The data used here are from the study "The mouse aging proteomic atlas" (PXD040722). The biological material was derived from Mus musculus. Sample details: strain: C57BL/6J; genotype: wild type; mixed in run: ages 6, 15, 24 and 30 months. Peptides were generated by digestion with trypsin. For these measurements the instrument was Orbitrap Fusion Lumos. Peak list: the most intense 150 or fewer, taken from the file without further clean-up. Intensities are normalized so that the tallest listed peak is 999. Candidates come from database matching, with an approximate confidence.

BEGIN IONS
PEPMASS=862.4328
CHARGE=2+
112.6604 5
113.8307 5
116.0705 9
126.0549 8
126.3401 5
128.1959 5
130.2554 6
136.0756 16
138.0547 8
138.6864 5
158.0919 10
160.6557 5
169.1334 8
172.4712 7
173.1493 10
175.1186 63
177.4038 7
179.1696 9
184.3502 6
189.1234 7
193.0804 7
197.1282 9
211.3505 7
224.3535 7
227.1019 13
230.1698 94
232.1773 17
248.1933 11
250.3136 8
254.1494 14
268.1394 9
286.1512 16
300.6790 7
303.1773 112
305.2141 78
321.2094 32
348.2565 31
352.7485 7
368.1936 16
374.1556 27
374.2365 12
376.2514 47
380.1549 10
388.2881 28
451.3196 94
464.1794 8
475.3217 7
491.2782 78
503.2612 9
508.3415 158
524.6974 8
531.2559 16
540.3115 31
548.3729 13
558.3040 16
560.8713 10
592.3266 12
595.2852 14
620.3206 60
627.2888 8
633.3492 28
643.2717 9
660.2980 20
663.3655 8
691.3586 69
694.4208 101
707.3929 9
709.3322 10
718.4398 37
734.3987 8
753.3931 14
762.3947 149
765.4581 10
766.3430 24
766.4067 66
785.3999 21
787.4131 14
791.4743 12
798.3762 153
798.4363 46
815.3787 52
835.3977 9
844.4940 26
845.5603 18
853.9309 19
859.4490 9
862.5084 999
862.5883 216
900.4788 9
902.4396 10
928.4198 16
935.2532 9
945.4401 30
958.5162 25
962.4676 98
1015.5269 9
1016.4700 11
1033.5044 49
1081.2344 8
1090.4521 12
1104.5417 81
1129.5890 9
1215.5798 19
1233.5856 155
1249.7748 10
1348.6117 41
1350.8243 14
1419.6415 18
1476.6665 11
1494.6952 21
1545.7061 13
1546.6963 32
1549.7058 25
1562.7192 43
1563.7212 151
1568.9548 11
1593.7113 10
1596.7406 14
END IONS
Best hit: (+304.21)-ADEAAPVGNYEQR
Confidence: 99%
Chemical formula: C67[13C]7H115N19[15N]2O26 | Error: +0.7 ppm | Intensity explained: 31% | Backbone bonds with an ion: 11 of 12 | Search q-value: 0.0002 | Protein: Nephrocystin-1 (Nphp1, Q9QY53) | Taxon: Mus musculus
Annotated peaks:
136.0756: immonium Y
158.0919: y1-NH3
175.1186: y1
254.1494: int PVG
286.1512: y2-NH3
303.1773: y2
305.2141: whole tag
348.2565: a1
368.1936: int PVGN
376.2514: b1
464.1794: int GNYE
491.2782: b2
531.2559: int PVGNY
592.3266: a3
595.2852: y4
620.3206: b3
660.2980: int PVGNYE
663.3655: a4
691.3586: b4
709.3322: y5
734.3987: a5
762.3947: b5
766.3430: y6
859.4490: b6
945.4401: y8-NH3
958.5162: b7
962.4676: y8
1016.4700: y9-NH3
1033.5044: y9
1104.5417: y10
1129.5890: b9
1215.5798: y11-H2O
1233.5856: y11
1348.6117: y12